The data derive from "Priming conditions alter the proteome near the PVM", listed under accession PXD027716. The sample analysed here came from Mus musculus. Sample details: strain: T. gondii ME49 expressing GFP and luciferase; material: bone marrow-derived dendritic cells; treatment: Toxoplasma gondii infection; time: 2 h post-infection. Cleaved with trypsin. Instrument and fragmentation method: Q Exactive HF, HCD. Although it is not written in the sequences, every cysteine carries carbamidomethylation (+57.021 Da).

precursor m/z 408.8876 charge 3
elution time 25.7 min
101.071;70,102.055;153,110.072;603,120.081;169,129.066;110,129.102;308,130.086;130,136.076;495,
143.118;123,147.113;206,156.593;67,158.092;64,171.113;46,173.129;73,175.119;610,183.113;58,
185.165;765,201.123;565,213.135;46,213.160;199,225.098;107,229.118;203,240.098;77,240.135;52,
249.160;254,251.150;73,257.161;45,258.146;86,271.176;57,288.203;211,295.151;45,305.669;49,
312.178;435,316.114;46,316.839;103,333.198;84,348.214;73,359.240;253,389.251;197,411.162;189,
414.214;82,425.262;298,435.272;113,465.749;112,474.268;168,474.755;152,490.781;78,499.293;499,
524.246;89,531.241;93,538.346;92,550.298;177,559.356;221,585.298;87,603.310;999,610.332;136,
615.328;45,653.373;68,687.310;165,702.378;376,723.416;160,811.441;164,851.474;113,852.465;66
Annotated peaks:
| m/z | ion |
|---|---|
| 110.072 | immonium H |
| 136.076 | immonium Y |
| 156.593 | y2++ |
| 158.092 | y1-NH3 |
| 175.119 | y1 |
| 213.135 | y3++ |
| 249.160 | a2 |
| 295.151 | y2-NH3 |
| 312.178 | y2 |
| 316.839 | y8+++ |
| 411.162 | internal HSAD |
| 414.214 | b3 |
| 425.262 | y3 |
| 465.749 | y8-H2O++ |
| 474.755 | y8++ |
| 538.346 | y4 |
| 653.373 | y5 |
| 687.310 | b6 |
| 811.441 | y7 |
ID: YIHSADIIHR (prob. 0.99)
Precursor mass error: -0.1 ppm
Bond coverage: 7 of 9
Taxon: Mus musculus
Measured neutral mass: 1223.641 Da
Residues whose order the peaks leave open: Y1-I2, S4-A5